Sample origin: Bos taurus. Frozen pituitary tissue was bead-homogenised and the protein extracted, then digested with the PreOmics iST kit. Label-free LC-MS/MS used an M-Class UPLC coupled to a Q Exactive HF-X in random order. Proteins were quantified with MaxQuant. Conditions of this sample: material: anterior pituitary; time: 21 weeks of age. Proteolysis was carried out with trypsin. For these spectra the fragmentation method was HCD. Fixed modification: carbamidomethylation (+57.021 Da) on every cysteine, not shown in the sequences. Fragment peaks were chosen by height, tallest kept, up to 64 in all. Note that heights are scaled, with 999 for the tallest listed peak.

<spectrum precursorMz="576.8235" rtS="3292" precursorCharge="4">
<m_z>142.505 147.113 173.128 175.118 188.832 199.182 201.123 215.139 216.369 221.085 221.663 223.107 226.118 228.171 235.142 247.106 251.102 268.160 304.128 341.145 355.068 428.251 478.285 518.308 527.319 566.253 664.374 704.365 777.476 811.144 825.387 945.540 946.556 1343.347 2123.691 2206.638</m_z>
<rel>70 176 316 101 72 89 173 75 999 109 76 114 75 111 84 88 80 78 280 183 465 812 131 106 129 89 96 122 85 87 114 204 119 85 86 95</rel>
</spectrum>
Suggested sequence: VKLEGHELPNELPAHLVPPSK
Posterior probability: 0.90
Modified residues: none
Formula: C105H170N28O30
Calculated mass: 2303.2638 Da
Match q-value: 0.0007
Protein: EH domain containing 3 (EHD3, A5D7E1)
Residues: 510-530
Precursor neutral mass: 2303.265 Da
Order taken from the database: V1-K2, L3-G5, E7-V17, P18-S20
Assignments:
| m/z | ion |
|---|---|
| 147.113 | y1 |
| 228.171 | b2 |
| 341.145 | PNE internal |
| 428.251 | y4 |
| 518.308 | PAHLV internal |
| 527.319 | b5 |
| 664.374 | b6 |